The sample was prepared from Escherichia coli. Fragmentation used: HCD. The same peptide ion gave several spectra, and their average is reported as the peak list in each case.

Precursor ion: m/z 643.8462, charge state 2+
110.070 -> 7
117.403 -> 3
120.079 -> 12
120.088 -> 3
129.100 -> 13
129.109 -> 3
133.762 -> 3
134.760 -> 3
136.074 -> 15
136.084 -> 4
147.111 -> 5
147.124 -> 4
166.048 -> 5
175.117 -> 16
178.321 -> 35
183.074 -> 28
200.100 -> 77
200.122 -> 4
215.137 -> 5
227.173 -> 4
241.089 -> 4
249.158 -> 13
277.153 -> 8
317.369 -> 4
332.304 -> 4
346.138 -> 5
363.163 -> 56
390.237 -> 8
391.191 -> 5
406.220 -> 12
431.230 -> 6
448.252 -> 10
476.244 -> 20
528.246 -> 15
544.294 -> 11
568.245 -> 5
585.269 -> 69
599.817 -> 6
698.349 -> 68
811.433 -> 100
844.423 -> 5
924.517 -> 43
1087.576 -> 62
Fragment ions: [(175.12, "y1"), (391.19, "y3"), (528.25, "y4"), (585.27, "y5"), (698.35, "y6"), (811.43, "y7"), (406.22, "y7^2"), (924.52, "y8"), (1087.58, "y9"), (544.29, "y9^2"), (200.10, "b2"), (363.16, "b3"), (476.24, "b4"), (568.25, "y5-17"), (183.07, "b2-17"), (346.14, "b3-17"), (448.25, "a4"), (227.17, "internal II"), (249.16, "internal YI-28"), (277.15, "internal YI"), (390.24, "internal YII"), (110.07, "Imm-H"), (129.11, "Imm-R"), (136.07, "Imm-Y")]
Putative peptide: AQYIIIGHSER
Match confidence: secure
Not ruled out: none found
Chemical formula: C57H91N17O17 | Matched intensity: 84% | Protein: Triosephosphate isomerase (tpiA, P0A858) | Residues: 88-98 | Organism: Escherichia coli | Residues whose order the peaks leave open: A1-Q2, S9-E10